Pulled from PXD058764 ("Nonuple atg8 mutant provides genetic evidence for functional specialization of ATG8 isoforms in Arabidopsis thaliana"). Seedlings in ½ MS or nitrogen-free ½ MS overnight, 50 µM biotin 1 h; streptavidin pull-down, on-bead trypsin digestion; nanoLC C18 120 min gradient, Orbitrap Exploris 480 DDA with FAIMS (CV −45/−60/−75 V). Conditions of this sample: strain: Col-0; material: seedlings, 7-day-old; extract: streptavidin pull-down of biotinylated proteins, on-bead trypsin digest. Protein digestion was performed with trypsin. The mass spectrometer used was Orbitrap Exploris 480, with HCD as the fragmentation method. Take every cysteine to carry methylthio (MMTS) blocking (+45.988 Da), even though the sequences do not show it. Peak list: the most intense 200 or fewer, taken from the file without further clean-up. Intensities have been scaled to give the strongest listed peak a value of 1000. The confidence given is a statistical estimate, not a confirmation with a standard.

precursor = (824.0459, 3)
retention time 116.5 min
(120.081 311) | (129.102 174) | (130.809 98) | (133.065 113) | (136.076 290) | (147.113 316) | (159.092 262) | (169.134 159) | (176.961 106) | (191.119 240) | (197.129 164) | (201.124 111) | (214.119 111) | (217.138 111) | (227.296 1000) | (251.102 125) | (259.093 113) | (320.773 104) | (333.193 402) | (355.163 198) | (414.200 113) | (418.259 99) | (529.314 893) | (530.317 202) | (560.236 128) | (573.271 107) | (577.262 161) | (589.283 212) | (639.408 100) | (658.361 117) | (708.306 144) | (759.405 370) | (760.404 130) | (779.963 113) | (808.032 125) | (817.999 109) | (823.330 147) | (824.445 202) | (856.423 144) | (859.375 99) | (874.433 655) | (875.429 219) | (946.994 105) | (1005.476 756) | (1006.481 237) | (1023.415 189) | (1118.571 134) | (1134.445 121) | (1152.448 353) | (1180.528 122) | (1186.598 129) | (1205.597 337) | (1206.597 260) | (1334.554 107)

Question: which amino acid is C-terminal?
K = lysine.

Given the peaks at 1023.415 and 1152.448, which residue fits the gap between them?
The two peaks differ by 129.033; this matches glutamate (E), residue mass 129.043.

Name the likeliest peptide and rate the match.
YDGQLMDAEELSLMDTEPVWK
Assignment confidence: 99%
Alternative assignments: none close

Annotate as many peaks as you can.
129.102 = y1-H2O; 136.076 = imm Y; 147.113 = y1; 159.092 = imm W; 169.134 = internal PV-CO; 197.129 = internal PV; 201.124 = internal LS; 251.102 = a2; 259.093 = internal EE; 333.193 = y2; 414.200 = internal DGQL; 529.314 = y4; 530.317 = y4 M+1; 560.236 = b5-NH3; 577.262 = b5; 658.361 = y5; 708.306 = b6; 759.405 = y6; 760.404 = y6 M+1; 856.423 = y7-H2O; 874.433 = y7; 875.429 = y7 M+1; 1005.476 = y8; 1006.481 = y8 M+1; 1023.415 = b9; 1118.571 = y9; 1134.445 = b10-H2O; 1152.448 = b10; 1205.597 = y10; 1206.597 = y10 M+1; 1334.554 = b12-H2O

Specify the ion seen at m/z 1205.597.
m/z 1205.597 is due to y10, that is, the last 10 residues (SLMDTEPVWK), charge 1+.